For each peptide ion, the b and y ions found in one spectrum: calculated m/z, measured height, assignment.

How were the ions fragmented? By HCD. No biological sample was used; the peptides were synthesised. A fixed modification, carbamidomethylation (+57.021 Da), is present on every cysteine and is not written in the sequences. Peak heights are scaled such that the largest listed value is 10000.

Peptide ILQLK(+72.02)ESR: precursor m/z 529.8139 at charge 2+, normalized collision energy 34
mz: 175.119 abundance: 726 ann: y1
mz: 227.175 abundance: 1685 ann: b2
mz: 262.151 abundance: 2073 ann: y2
mz: 296.158 abundance: 412 ann: y4^2
mz: 352.701 abundance: 206 ann: y5^2
mz: 355.234 abundance: 1212 ann: b3
mz: 391.194 abundance: 1989 ann: y3
mz: 416.730 abundance: 261 ann: y6^2
mz: 468.318 abundance: 82 ann: b4
mz: 473.272 abundance: 286 ann: y7^2
mz: 591.310 abundance: 3684 ann: y4
mz: 704.394 abundance: 6577 ann: y5
mz: 832.452 abundance: 10000 ann: y6
mz: 945.536 abundance: 2966 ann: y7

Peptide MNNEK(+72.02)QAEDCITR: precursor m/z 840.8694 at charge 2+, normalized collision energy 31
mz: 175.119 abundance: 7969 ann: y1
mz: 246.091 abundance: 10000 ann: b2
mz: 276.167 abundance: 4719 ann: y2
mz: 360.134 abundance: 5532 ann: b3
mz: 389.251 abundance: 2089 ann: y3
mz: 489.176 abundance: 4968 ann: b4
mz: 496.727 abundance: 246 ann: y8^2
mz: 549.281 abundance: 936 ann: y4
mz: 664.308 abundance: 509 ann: y5
mz: 689.292 abundance: 1317 ann: b5
mz: 817.351 abundance: 931 ann: b6
mz: 1132.458 abundance: 169 ann: b9
mz: 1506.620 abundance: 100 ann: b12
mz: 1549.691 abundance: 198 ann: y12

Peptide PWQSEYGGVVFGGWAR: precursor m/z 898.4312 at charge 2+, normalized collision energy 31
mz: 175.119 abundance: 3359 ann: y1
mz: 246.156 abundance: 674 ann: y2
mz: 284.139 abundance: 10000 ann: b2
mz: 412.198 abundance: 5269 ann: b3
mz: 432.235 abundance: 798 ann: y3
mz: 489.257 abundance: 118 ann: y4
mz: 499.230 abundance: 1454 ann: b4
mz: 546.278 abundance: 1581 ann: y5
mz: 628.273 abundance: 1074 ann: b5
mz: 649.320 abundance: 475 ann: y12^2
mz: 693.347 abundance: 3457 ann: y6
mz: 791.336 abundance: 679 ann: b6
mz: 792.415 abundance: 768 ann: y7
mz: 891.484 abundance: 1206 ann: y8
mz: 905.379 abundance: 200 ann: b8
mz: 948.505 abundance: 3130 ann: y9
mz: 1005.526 abundance: 6519 ann: y10
mz: 1168.590 abundance: 4526 ann: y11
mz: 1250.584 abundance: 385 ann: b11
mz: 1297.632 abundance: 3938 ann: y12
mz: 1364.627 abundance: 323 ann: b13
mz: 1384.664 abundance: 5181 ann: y13
mz: 1512.723 abundance: 2502 ann: y14

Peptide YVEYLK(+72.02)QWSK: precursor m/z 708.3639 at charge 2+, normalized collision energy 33
mz: 147.113 abundance: 2773 ann: y1
mz: 234.145 abundance: 1565 ann: y2
mz: 263.139 abundance: 7070 ann: b2
mz: 392.182 abundance: 3882 ann: b3
mz: 420.224 abundance: 5474 ann: y3
mz: 431.245 abundance: 647 ann: y6^2
mz: 548.283 abundance: 3767 ann: y4
mz: 748.399 abundance: 7485 ann: y5
mz: 861.483 abundance: 4673 ann: y6
mz: 1024.546 abundance: 5220 ann: y7
mz: 1153.589 abundance: 10000 ann: y8
mz: 1252.657 abundance: 1168 ann: y9

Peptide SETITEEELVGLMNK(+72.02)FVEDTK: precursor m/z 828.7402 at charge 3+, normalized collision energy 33
mz: 147.113 abundance: 10000 ann: y1
mz: 217.082 abundance: 8062 ann: b2
mz: 248.160 abundance: 6445 ann: y2
mz: 318.130 abundance: 4341 ann: b3
mz: 363.187 abundance: 3870 ann: y3
mz: 492.230 abundance: 6187 ann: y4
mz: 591.298 abundance: 3308 ann: y5
mz: 738.367 abundance: 8530 ann: y6
mz: 919.389 abundance: 1740 ann: b8
mz: 938.483 abundance: 2491 ann: y7
mz: 1032.473 abundance: 1433 ann: b9
mz: 1052.526 abundance: 7500 ann: y8
mz: 1183.566 abundance: 4395 ann: y9
mz: 1353.672 abundance: 4819 ann: y11

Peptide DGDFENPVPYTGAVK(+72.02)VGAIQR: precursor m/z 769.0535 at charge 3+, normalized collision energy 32
mz: 173.056 abundance: 474 ann: b2
mz: 175.119 abundance: 1284 ann: y1
mz: 288.083 abundance: 2142 ann: b3
mz: 303.178 abundance: 1232 ann: y2
mz: 322.198 abundance: 290 ann: y6^2
mz: 416.262 abundance: 925 ann: y3
mz: 422.256 abundance: 489 ann: y7^2
mz: 435.151 abundance: 224 ann: b4
mz: 471.790 abundance: 158 ann: y8^2
mz: 487.299 abundance: 1783 ann: y4
mz: 544.320 abundance: 10000 ann: y5
mz: 564.194 abundance: 921 ann: b5
mz: 586.343 abundance: 152 ann: y11^2
mz: 643.389 abundance: 6577 ann: y6
mz: 678.237 abundance: 995 ann: b6
mz: 716.401 abundance: 1595 ann: y13^2
mz: 775.289 abundance: 214 ann: b7
mz: 843.505 abundance: 6274 ann: y7
mz: 871.483 abundance: 54 ann: y16^2
mz: 874.358 abundance: 2020 ann: b8
mz: 942.573 abundance: 1964 ann: y8
mz: 971.411 abundance: 240 ann: b9
mz: 1070.632 abundance: 1036 ann: y10
mz: 1095.563 abundance: 228 ann: y20^2
mz: 1134.474 abundance: 219 ann: b10
mz: 1171.679 abundance: 549 ann: y11
mz: 1235.521 abundance: 70 ann: b11
mz: 1292.543 abundance: 267 ann: b12
mz: 1363.580 abundance: 159 ann: b13
mz: 1431.795 abundance: 1970 ann: y13

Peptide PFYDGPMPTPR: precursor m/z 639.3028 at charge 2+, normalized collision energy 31
mz: 175.119 abundance: 2837 ann: y1
mz: 245.128 abundance: 8403 ann: b2
mz: 272.172 abundance: 1514 ann: y2
mz: 373.219 abundance: 1088 ann: y3
mz: 378.197 abundance: 291 ann: y7^2
mz: 408.192 abundance: 898 ann: b3
mz: 470.272 abundance: 3606 ann: y4
mz: 523.219 abundance: 1807 ann: b4
mz: 580.240 abundance: 831 ann: b5
mz: 601.313 abundance: 279 ann: y5
mz: 698.365 abundance: 2815 ann: y6
mz: 755.387 abundance: 10000 ann: y7
mz: 808.333 abundance: 312 ann: b7
mz: 870.414 abundance: 4680 ann: y8
mz: 1033.477 abundance: 7817 ann: y9
mz: 1180.546 abundance: 4363 ann: y10

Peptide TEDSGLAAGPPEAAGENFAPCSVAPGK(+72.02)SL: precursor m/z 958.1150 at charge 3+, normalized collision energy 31
mz: 132.102 abundance: 759 ann: y1
mz: 219.134 abundance: 3782 ann: y2
mz: 231.098 abundance: 764 ann: b2
mz: 346.124 abundance: 676 ann: b3
mz: 372.219 abundance: 1047 ann: y7^2
mz: 419.250 abundance: 784 ann: y3
mz: 433.157 abundance: 564 ann: b4
mz: 476.271 abundance: 60 ann: y4
mz: 573.324 abundance: 10000 ann: y5
mz: 603.262 abundance: 519 ann: b6
mz: 644.361 abundance: 1837 ann: y6
mz: 674.299 abundance: 705 ann: b7
mz: 743.430 abundance: 68 ann: y7
mz: 745.336 abundance: 1235 ann: b8
mz: 802.358 abundance: 1182 ann: b9
mz: 899.411 abundance: 258 ann: b10
mz: 996.463 abundance: 374 ann: b11
mz: 1035.994 abundance: 253 ann: y20^2
mz: 1100.023 abundance: 234 ann: y22^2
mz: 1125.506 abundance: 184 ann: b12
mz: 1196.543 abundance: 450 ann: b13
mz: 1267.580 abundance: 94 ann: b14
mz: 1453.644 abundance: 127 ann: b16
mz: 1567.687 abundance: 172 ann: b17

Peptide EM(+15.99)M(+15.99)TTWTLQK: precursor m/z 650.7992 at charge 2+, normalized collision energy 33
mz: 147.113 abundance: 9380 ann: y1
mz: 275.171 abundance: 4939 ann: y2
mz: 277.085 abundance: 2416 ann: b2
mz: 388.255 abundance: 5317 ann: y3
mz: 489.303 abundance: 7358 ann: y4
mz: 586.278 abundance: 492 ann: y9^2
mz: 675.382 abundance: 7036 ann: y5
mz: 776.430 abundance: 10000 ann: y6
mz: 877.478 abundance: 5776 ann: y7
mz: 1024.513 abundance: 4604 ann: y8

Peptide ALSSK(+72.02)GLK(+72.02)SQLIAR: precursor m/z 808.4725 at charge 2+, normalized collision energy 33
mz: 175.119 abundance: 1151 ann: y1
mz: 185.128 abundance: 1484 ann: b2
mz: 246.156 abundance: 1614 ann: y2
mz: 272.160 abundance: 600 ann: b3
mz: 359.193 abundance: 201 ann: b4
mz: 359.240 abundance: 994 ann: y3
mz: 472.324 abundance: 779 ann: y4
mz: 559.309 abundance: 154 ann: b5
mz: 600.383 abundance: 760 ann: y5
mz: 616.330 abundance: 129 ann: b6
mz: 629.380 abundance: 537 ann: y10^2
mz: 672.896 abundance: 39 ann: y11^2
mz: 687.415 abundance: 3831 ann: y6
mz: 729.414 abundance: 141 ann: b7
mz: 887.531 abundance: 4104 ann: y7
mz: 929.530 abundance: 78 ann: b8
mz: 1000.615 abundance: 1692 ann: y8
mz: 1057.636 abundance: 10000 ann: y9
mz: 1257.753 abundance: 1576 ann: y10
mz: 1344.785 abundance: 1357 ann: y11
mz: 1431.817 abundance: 1829 ann: y12